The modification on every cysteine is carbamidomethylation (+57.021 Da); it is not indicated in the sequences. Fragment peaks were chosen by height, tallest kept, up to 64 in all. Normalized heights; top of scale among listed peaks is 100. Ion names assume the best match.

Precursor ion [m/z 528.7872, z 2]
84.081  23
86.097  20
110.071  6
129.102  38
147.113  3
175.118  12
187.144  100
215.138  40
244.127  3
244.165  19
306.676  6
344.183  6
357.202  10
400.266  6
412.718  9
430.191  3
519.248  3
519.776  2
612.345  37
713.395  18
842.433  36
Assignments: 175.12 -> y1, 400.27 -> y3, 612.35 -> y5, 306.68 -> y5++, 713.40 -> y6, 357.20 -> y6++, 842.43 -> y7, 215.14 -> b2, 344.18 -> b3, 412.72 -> y7-H2O++, 187.14 -> a2, 519.78 -> precursor-H2O++, 244.13 -> int. DK, 84.08 -> imm. K-NH3, 86.10 -> imm. L/I
Peptide candidates:
1. TLETPDKPR, 99%
Elemental formula: C45H77N13O16
Calculated monoisotopic mass: 1055.5611 Da
Precursor mass error: -1.2 ppm
Share of listed intensity explained: 82%
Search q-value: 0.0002
Neutral mass: 1055.560 Da
Order not fixed by the main ion series: T1-L2, P5-D6, K7-P8

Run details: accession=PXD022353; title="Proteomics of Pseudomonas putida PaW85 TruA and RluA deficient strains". The sample derives from Pseudomonas putida KT2440. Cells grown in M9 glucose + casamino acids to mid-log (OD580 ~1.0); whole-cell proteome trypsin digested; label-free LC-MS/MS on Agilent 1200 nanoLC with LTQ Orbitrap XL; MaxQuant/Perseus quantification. Experimental condition: strain: PaW85 (KT2440 isogenic); material: whole cells; genotype: truA deletion; medium: M9 glucose + casamino acids; time: mid-log phase. The protease used was trypsin. Which instrument? LTQ Orbitrap XL.